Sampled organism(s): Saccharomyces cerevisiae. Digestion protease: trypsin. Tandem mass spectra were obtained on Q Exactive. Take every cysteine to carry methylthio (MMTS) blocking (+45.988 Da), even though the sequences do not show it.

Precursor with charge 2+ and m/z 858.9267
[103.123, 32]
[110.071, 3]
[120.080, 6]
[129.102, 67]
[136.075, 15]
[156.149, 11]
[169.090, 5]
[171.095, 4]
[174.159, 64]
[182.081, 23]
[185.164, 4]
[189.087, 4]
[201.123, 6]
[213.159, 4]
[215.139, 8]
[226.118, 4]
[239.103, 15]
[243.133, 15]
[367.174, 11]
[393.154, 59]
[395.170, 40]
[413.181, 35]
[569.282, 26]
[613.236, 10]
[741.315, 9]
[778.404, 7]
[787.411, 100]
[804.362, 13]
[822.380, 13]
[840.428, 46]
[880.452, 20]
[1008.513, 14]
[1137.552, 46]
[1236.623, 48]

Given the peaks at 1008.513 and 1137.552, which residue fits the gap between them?
A residue mass of 129.043, that of glutamate (E), matches the observed gap of 129.039.

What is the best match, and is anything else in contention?
1. LSSELNHVQEVLEGY (0.99)

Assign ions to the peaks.
110.071 → immonium H
136.075 → immonium Y
182.081 → y1
201.123 → b2
239.103 → y2
569.282 → b10^2
880.452 → b8
1008.513 → b9
1137.552 → b10
1236.623 → b11

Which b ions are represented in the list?
b2, b8, b9, b10 and b11.

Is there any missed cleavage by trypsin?
No, none.